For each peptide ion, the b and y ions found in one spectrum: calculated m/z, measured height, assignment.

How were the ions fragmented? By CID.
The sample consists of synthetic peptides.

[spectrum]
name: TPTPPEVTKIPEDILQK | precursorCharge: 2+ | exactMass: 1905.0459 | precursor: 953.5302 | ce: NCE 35
#|m/z|intensidad|asignación
1|803.96|100|y14++
2|842.46|28|y7
3|854.48|27|y15++
4|1064.60|14|b10
5|501.34|9|y4
6|1405.72|9|b13
7|1184.69|8|y10
8|880.48|6|b16++
9|1606.91|5|y14
10|722.37|4|b7
11|755.43|4|y13++
12|1509.85|4|y13
13|1631.89|4|b15
14|388.26|3|y3
15|616.37|3|y5
16|903.01|3|y16++
17|1083.64|3|y9
18|1283.76|3|y11
19|1518.81|3|b14
20|642.38|2|y11++
21|759.91|2|b14++
22|816.45|2|b15++
23|823.42|2|b8
24|1290.69|2|b12
25|623.30|1|b6
26|706.90|1|y12++
27|1412.80|1|y12

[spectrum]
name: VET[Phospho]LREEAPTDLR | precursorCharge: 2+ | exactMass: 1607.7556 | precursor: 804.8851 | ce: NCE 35
#|m/z|intensidad|asignación
1|288.20|100|y2
2|600.32|92|y10++
3|1321.57|53|b11
4|543.78|29|y9++
5|672.37|24|y6
6|937.40|13|b7
7|930.45|12|y8
8|601.33|11|y5
9|679.32|11|b5
10|690.83|11|y11++
11|755.35|9|y12++
12|1008.44|8|b8
13|504.28|3|y4
14|553.25|3|b9++
15|404.68|2|b6++
16|603.77|2|b10++
17|1206.54|2|b10
18|403.23|1|y3
19|523.22|1|b4
20|1434.65|1|b12

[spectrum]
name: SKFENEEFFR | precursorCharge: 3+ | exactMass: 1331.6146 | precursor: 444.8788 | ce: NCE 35
#|m/z|intensidad|asignación
1|469.26|100|y3
2|432.69|54|b7++
3|559.25|52|y8++
4|368.17|42|b6++
5|598.30|42|y4
6|322.19|30|y2
7|216.13|22|b2
8|421.20|16|y6++
9|492.25|16|b4
10|235.13|13|y3++
11|735.33|10|b6
12|175.12|9|y1
13|299.65|7|y4++
14|303.65|7|b5++
15|364.17|7|y5++
16|506.22|7|b8++
17|606.29|6|b5
18|727.34|4|y5
19|864.37|4|b7
20|363.20|3|b3
21|623.30|3|y9++

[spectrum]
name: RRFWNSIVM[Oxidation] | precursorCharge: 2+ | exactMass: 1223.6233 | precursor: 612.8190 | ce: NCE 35
#|m/z|intensidad|asignación
1|530.30|100|b8++
2|480.76|30|b7++
3|424.22|10|b6++
4|265.12|9|y2
5|313.21|5|b2
6|465.24|4|y4
7|1059.58|4|b8
8|380.70|3|b5++
9|760.40|3|b5
10|460.28|2|b3
11|646.36|2|b4
12|912.43|2|y7
13|960.52|2|b7
14|765.36|1|y6
15|1068.53|1|y8

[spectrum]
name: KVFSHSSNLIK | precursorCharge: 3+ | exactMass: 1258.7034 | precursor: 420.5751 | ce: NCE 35
#|m/z|intensidad|asignación
1|516.78|100|y9++
2|566.31|100|y10++
3|557.31|54|b10++
4|661.39|39|y6
5|500.76|32|b9++
6|300.17|25|b5++
7|147.11|18|y1
8|399.73|18|y7++
9|487.32|14|y4
10|574.36|14|y5
11|443.24|11|y8++
12|260.20|7|y2
13|343.68|7|b6++
14|444.22|7|b8++
15|331.20|4|y6++

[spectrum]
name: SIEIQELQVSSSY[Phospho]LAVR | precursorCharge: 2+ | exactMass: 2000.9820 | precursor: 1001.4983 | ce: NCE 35
#|m/z|intensidad|asignación
1|962.43|100|y8
2|1061.50|40|y9
3|1040.56|36|b9
4|875.40|22|y7
5|1302.65|20|y11
6|701.34|15|y5
7|941.49|14|b8
8|813.44|13|b7
9|788.37|12|y6
10|1127.59|11|b10
11|1431.69|11|y12
12|836.92|10|y14++
13|1189.56|10|y10
14|700.35|9|b6
15|901.44|7|y15++
16|1728.81|7|b15
17|1827.88|7|b16
18|458.31|6|y4
19|780.38|6|y13++
20|1544.69|5|b13
21|345.22|4|y3
22|443.25|4|b4
23|571.31|4|b5
24|1657.77|4|b14
25|595.28|3|y10++
26|1214.63|3|b11
27|1301.66|3|b12
28|330.17|2|b3
29|481.72|2|y8++
30|716.35|2|y12++
31|1559.75|2|y13
32|1672.83|1|y14